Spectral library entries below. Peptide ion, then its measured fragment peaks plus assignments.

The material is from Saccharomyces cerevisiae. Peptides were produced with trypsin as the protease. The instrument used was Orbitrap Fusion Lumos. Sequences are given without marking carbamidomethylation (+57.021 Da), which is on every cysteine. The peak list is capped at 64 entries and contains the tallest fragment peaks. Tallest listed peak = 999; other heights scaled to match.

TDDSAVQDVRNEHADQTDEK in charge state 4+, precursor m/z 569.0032
171.076	613	?
178.272	364	?
178.277	703	?
185.056	192	internal DS-H2O
189.087	660	a(2)
199.071	100	b(2)-H2O
203.066	149	internal DS
217.082	610	b(2)
231.061	114	internal DD
240.134	87	?
256.093	438	?
258.145	687	y(2)-H2O
276.155	857	y(2)
300.083	136	internal DDS-H2O
314.098	102	b(3)-H2O
318.093	116	internal DDS
326.182	142	?
332.109	240	b(3)
343.209	182	?
371.120	214	?
373.173	98	y(3)-H2O
389.131	89	internal DDSA
391.183	162	y(3)
481.227	350	y(12)(3+)
551.268	97	?
562.257	190	y(14)(3+)
562.925	105	?
564.500	107	prec-H2O(4+)
584.265	138	?
595.279	367	y(15)(3+)
618.958	340	y(16)(3+)
626.288	95	?
626.790	106	?
642.296	164	?
647.969	468	y(17)(3+)
648.303	630	y(17)(3+)+i
671.804	141	y(11)(2+)
680.640	261	?
686.311	999	y(18)(3+)
690.623	87	?
705.306	170	?
718.983	217	?
721.338	498	y(12)(2+)
724.653	341	y(19)(3+)
724.987	584	y(19)(3+)+i
735.316	212	y(6)
754.841	205	?
778.851	471	y(13)(2+)
790.359	288	?
806.353	423	y(7)
819.363	99	?
825.364	105	?
833.875	515	y(14)-H2O(2+)
834.371	591	y(14)-NH3(2+)
842.880	852	y(14)(2+)
891.388	522	b(16)(2+)
892.413	742	y(15)(2+)
927.932	278	y(16)(2+)
943.411	141	y(8)
948.901	234	?
971.448	122	y(17)(2+)
971.951	229	y(17)(2+)+i
1040.441	137	?
1114.513	95	?
Confidence in the match: 99%